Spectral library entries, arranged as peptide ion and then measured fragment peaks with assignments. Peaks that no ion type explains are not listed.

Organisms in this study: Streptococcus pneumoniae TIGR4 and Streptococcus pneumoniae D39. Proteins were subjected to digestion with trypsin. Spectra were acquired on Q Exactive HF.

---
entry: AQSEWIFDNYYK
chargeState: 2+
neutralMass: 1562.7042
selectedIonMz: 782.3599
mass_to_charge: [129.102, 130.086, 136.076, 147.112, 159.092, 183.077, 198.087, 199.071, 200.106, 216.098, 217.083, 261.159, 263.103, 269.125, 270.111, 278.113, 287.133, 310.174, 327.130, 377.145, 385.150, 393.137, 403.160, 473.238, 570.258, 587.277, 702.306, 849.372, 1148.540, 1364.604]
height: [135, 79, 238, 173, 782, 771, 75, 119, 999, 87, 131, 74, 76, 240, 146, 124, 248, 426, 129, 327, 123, 152, 438, 268, 112, 514, 282, 758, 252, 78]
label: ["y1-H2O", "y1-NH3", "imm Y", "y1", "imm W", "b2-NH3", "int(QS-H2O)", "int(SE-H2O)", "b2", "int(QS)", "int(SE)", "int(IF)", "int(FD)", "b3-H2O", "b3-NH3", "int(NY)", "b3", "y2", "int(YY)", "int(FDN)", "int(SEW-H2O)", "int(DNY)", "int(SEW)", "y3", "y4-NH3", "y4", "y5", "y6", "y8", "y10"]
Posterior probability: 99%

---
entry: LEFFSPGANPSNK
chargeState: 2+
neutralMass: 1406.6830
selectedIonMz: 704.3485
mass_to_charge: [102.056, 120.081, 130.087, 147.114, 215.140, 226.119, 243.135, 261.155, 340.164, 372.194, 445.245, 784.404, 871.441, 1018.507]
height: [128, 630, 201, 279, 479, 288, 999, 207, 227, 174, 529, 672, 195, 201]
label: ["imm E", "imm F", "y1-NH3", "y1", "a2", "int(PGA)", "b2", "y2", "int(PGAN)", "b3-H2O", "y4", "y8", "y9", "y10"]
Posterior probability: 99%

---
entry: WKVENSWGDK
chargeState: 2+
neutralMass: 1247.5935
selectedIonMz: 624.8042
mass_to_charge: [147.113, 159.092, 298.156, 315.182, 319.158, 505.240, 531.766, 592.273, 706.314, 835.356, 934.419]
height: [383, 999, 668, 196, 424, 239, 243, 338, 218, 328, 729]
label: ["y1", "imm W", "b2-NH3", "b2", "y3", "y4", "y9++", "y5", "y6", "y7", "y8"]
Posterior probability: 99%